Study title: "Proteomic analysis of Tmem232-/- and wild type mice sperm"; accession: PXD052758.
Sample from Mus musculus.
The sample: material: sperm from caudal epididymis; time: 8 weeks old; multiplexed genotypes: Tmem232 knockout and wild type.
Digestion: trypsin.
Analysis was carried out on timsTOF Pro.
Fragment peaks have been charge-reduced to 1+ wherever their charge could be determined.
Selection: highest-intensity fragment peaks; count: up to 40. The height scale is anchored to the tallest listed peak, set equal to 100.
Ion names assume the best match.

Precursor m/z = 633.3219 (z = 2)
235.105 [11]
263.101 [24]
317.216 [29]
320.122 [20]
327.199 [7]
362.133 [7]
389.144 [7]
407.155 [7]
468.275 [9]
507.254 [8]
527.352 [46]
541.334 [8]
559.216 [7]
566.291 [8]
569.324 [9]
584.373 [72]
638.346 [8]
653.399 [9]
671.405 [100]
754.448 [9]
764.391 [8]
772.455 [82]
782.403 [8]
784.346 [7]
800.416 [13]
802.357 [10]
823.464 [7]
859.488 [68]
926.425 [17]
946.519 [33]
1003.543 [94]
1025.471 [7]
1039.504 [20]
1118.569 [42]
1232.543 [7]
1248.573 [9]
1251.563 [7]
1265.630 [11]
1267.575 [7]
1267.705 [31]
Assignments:
a_2 235.105
b_2 263.101
y_3 317.216
b_3 320.122
y_7-H2O(2+) 327.199
b_4-H2O 389.144
b_4 407.155
y_5 527.352
y_6 584.373
y_7-H2O 653.399
y_7 671.405
y_8-H2O 754.448
y_8 772.455
y_9 859.488
y_10 946.519
y_11 1003.543
y_12 1118.569
p 1265.630
Putative IDs:
1. FDGSSTSGPLLGK (0.99)
Mods: none; Chemical formula: C55H88N14O20; Monoisotopic mass: 1264.6299 Da; Error: -0.5 ppm; Intensity explained: 75%; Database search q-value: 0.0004; Protein's organism: Mus musculus; Termini: one end was not made by the enzyme